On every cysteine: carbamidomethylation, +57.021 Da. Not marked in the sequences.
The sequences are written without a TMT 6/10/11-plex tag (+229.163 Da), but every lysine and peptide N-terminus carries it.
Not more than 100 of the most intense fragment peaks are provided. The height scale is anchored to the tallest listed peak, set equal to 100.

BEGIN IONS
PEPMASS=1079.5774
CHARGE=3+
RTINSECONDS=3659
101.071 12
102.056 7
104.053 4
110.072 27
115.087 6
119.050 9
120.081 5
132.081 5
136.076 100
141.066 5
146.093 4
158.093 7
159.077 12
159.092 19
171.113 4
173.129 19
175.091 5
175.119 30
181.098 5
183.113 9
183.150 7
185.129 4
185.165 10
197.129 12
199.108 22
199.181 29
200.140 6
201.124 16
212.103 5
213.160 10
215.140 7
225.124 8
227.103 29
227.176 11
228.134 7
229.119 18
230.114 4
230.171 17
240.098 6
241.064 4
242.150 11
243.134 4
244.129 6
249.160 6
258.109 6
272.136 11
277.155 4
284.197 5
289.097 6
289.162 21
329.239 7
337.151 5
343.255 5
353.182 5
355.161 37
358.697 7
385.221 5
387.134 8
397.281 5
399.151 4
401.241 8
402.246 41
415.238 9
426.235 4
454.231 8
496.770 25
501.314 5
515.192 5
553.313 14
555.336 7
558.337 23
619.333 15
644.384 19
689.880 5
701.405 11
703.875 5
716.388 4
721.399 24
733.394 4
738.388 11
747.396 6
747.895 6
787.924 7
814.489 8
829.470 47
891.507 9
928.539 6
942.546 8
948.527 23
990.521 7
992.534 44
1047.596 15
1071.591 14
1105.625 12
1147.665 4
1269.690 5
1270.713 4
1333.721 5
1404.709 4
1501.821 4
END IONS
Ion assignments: imm. Q at 101.071 | imm. E at 102.056 | imm. H at 110.072 | y1-NH3 at 158.093 | y1 at 175.119 | intact tag at 230.171 | b1 at 329.239 | b4 at 644.384 | b5 at 701.405 | b11²⁺ at 703.875 | b12-H2O²⁺ at 738.388 | b12²⁺ at 747.396 | b12²⁺ M+1 at 747.895 | b13-H2O²⁺ at 787.924 | b6 at 814.489 | b7 at 942.546 | y9 at 990.521 | b8 at 1071.591 | b10 at 1269.690
ID: VSLDGLQEPTHSVLQALNDLQESLTGSR 0.90
Elemental formula: C135[13C]4H231N38[15N]O49
Theoretical neutral mass: 3235.6887 Da
Explained intensity: 18%
Bond coverage: 11 of 27
Taxon: Mus musculus
Measured neutral mass: 3235.710 Da

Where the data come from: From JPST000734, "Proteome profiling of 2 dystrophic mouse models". The origin of the sample is Mus musculus. Experimental condition: strain: C57BL/6 background; material: tibialis anterior muscle; health: mixed: healthy and Duchenne muscular dystrophy models; multiplexed genotypes: wild type, mdx, mdx52 (3 mice each); fraction: IEF fraction 33. Enzyme: trypsin. Note that the data were acquired on Q Exactive with HCD fragmentation.